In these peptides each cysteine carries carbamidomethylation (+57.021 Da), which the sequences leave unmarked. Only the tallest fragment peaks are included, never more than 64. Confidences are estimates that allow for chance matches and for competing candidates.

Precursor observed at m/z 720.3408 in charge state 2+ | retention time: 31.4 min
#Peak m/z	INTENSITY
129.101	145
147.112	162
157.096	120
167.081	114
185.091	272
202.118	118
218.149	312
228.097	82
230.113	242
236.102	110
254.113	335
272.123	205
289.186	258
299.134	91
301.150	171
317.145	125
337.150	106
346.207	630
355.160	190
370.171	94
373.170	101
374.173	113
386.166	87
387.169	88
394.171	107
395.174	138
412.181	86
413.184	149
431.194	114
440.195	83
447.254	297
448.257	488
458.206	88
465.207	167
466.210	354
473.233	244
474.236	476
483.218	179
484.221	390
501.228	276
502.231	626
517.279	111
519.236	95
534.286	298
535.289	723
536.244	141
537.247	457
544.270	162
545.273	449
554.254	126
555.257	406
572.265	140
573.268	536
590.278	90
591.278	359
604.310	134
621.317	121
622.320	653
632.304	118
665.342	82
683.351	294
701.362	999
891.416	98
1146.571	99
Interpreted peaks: b2 = 230.113, b3 = 301.150, y7-CH4SO = 891.416, b4-NH3 = 355.160, a2 = 202.118
Assignment: TQAALFEVM[Oxidation]EER
Probability: 60%
Competing matches: none found

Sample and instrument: The sample analysed here came from Flavobacterium johnsoniae UW101. Enzyme: trypsin. Data acquired on Orbitrap Fusion Lumos.